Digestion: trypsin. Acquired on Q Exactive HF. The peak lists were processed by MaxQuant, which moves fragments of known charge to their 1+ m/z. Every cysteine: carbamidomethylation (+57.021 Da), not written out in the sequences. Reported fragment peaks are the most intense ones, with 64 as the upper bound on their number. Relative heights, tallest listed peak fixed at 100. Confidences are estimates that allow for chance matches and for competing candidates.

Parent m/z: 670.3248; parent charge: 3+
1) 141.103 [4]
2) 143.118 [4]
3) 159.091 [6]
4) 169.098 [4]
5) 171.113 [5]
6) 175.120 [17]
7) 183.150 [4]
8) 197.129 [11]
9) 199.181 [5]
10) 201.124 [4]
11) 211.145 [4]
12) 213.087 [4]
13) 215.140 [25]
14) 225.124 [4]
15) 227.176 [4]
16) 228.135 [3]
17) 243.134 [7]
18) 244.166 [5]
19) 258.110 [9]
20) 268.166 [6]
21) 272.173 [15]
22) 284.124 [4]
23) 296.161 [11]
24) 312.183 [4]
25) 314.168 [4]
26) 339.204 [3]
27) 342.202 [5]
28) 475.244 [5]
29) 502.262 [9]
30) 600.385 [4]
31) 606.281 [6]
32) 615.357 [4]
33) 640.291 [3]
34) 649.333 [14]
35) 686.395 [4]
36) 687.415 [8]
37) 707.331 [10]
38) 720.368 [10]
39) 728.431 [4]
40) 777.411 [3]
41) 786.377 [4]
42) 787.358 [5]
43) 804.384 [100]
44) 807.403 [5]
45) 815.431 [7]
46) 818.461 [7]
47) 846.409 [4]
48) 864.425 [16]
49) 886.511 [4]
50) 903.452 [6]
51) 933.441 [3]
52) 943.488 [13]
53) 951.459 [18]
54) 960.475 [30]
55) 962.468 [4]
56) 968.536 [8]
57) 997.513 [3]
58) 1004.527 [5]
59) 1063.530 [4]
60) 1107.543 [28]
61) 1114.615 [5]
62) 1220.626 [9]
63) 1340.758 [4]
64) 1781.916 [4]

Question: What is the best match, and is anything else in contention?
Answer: ELAADGTMLFGVPTMYHR, near certain, 99%

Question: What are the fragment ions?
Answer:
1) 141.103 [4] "unknown"
2) 143.118 [4] "unknown"
3) 159.091 [6] "unknown"
4) 169.098 [4] "unknown"
5) 171.113 [5] "unknown"
6) 175.120 [17] "y1+"
7) 183.150 [4] "unknown"
8) 197.129 [11] "int VP"
9) 199.181 [5] "unknown"
10) 201.124 [4] "unknown"
11) 211.145 [4] "unknown"
12) 213.087 [4] "unknown"
13) 215.140 [25] "a2+"
14) 225.124 [4] "b2-H2O+"
15) 227.176 [4] "unknown"
16) 228.135 [3] "unknown"
17) 243.134 [7] "b2+"
18) 244.166 [5] "unknown"
19) 258.110 [9] "int AAD"
20) 268.166 [6] "unknown"
21) 272.173 [15] "unknown"
22) 284.124 [4] "unknown"
23) 296.161 [11] "b3-H2O+"
24) 312.183 [4] "unknown"
25) 314.168 [4] "unknown"
26) 339.204 [3] "unknown"
27) 342.202 [5] "unknown"
28) 475.244 [5] "y3+"
29) 502.262 [9] "unknown"
30) 600.385 [4] "unknown"
31) 606.281 [6] "y4+"
32) 615.357 [4] "unknown"
33) 640.291 [3] "b7-H2O+"
34) 649.333 [14] "unknown"
35) 686.395 [4] "unknown"
36) 687.415 [8] "unknown"
37) 707.331 [10] "y5+"
38) 720.368 [10] "unknown"
39) 728.431 [4] "unknown"
40) 777.411 [3] "unknown"
41) 786.377 [4] "y6-H2O+"
42) 787.358 [5] "y6-NH3+"
43) 804.384 [100] "y6+"
44) 807.403 [5] "unknown"
45) 815.431 [7] "unknown"
46) 818.461 [7] "unknown"
47) 846.409 [4] "unknown"
48) 864.425 [16] "unknown"
49) 886.511 [4] "unknown"
50) 903.452 [6] "y7+"
51) 933.441 [3] "unknown"
52) 943.488 [13] "unknown"
53) 951.459 [18] "unknown"
54) 960.475 [30] "y8+"
55) 962.468 [4] "unknown"
56) 968.536 [8] "unknown"
57) 997.513 [3] "unknown"
58) 1004.527 [5] "unknown"
59) 1063.530 [4] "unknown"
60) 1107.543 [28] "y9+"
61) 1114.615 [5] "unknown"
62) 1220.626 [9] "y10+"
63) 1340.758 [4] "unknown"
64) 1781.916 [4] "unknown"

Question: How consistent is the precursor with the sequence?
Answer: Referenced to the computed m/z of 670.3255, the error is -1.0 ppm.

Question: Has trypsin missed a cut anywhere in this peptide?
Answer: No, none.

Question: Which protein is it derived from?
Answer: Long-chain-fatty-acid--CoA ligase (lcfB7, A0ABY3ZCG6), residues 217 to 234.

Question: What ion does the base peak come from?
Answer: Ion y6+ is the peak at m/z 804.384: the last 6 residues (PTMYHR), charge 1+.